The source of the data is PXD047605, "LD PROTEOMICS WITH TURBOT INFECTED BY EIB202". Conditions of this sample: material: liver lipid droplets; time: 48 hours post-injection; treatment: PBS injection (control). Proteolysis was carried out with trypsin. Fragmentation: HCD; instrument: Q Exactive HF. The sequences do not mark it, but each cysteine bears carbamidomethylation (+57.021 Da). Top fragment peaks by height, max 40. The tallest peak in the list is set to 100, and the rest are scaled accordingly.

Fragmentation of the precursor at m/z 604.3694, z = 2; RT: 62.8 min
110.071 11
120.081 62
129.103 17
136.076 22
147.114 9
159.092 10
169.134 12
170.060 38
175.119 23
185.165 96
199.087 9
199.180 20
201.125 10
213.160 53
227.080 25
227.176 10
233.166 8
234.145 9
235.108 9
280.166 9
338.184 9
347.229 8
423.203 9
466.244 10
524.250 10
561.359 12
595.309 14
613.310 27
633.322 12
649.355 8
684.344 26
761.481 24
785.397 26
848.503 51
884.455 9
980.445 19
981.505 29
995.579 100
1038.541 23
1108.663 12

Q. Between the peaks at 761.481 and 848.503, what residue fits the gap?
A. The residue mass of serine (S) is 87.032, which matches the gap of 87.022.

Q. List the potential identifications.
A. VLFSSLTLISK
Assignment confidence: 0.99

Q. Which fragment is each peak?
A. 995.579 (y9); 185.165 (a2); 120.081 (imm. F); 213.160 (b2); 848.503 (y8); 761.481 (y7); 199.180 (int. LI-CO); 129.103 (y1-H2O); 561.359 (y5); 1108.663 (y10); 201.125 (int. SL); 227.176 (int. LI); 234.145 (y2); 147.114 (y1); 235.108 (int. FS); 347.229 (y3)

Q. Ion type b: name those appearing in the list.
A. b2.

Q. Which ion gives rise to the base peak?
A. The identity of the m/z 995.579 peak is y9: the last 9 residues (FSSLTLISK), charge 1+.

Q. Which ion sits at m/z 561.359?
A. The peak at m/z 561.359 is the ion y5, which here means the last 5 residues (TLISK), charge 1+.